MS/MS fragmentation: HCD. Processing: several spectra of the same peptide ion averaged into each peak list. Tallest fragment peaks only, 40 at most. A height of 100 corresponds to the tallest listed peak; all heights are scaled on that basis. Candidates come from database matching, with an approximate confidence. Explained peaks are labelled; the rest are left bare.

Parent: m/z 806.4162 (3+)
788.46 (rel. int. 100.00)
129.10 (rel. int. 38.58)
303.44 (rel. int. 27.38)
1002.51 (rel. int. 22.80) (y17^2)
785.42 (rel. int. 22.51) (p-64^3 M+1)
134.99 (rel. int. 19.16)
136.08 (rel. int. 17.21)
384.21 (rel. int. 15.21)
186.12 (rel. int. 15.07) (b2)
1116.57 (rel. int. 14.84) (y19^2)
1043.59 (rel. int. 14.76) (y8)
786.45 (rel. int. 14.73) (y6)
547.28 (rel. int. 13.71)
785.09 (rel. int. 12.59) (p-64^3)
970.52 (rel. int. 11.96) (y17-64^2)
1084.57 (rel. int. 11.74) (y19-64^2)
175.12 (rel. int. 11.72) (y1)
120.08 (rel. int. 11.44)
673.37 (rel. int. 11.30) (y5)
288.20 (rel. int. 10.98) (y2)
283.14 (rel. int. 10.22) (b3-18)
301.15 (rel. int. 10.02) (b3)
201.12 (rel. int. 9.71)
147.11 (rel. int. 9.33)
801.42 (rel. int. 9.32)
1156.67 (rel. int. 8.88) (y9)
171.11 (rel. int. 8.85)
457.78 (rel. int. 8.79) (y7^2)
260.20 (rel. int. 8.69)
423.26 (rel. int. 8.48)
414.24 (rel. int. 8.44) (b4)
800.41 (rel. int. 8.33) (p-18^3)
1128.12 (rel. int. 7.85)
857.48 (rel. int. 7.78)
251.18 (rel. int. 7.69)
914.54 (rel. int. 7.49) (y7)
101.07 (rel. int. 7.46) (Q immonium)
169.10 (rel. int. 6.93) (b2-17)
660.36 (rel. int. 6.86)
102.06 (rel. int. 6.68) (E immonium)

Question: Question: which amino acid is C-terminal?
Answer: That is arginine (R).

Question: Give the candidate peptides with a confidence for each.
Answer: GKDLGSM[Oxidation]DVNEVIEKLQQEIR - confident, 99%

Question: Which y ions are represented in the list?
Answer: y1, y2, y5, y6, y7, y8, y9, y17 and y19.

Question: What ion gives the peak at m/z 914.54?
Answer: The ion y7 gives the peak at m/z 914.54; it corresponds to the last 7 residues (KLQQEIR), charge 1+.

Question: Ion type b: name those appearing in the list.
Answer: b2, b3 and b4.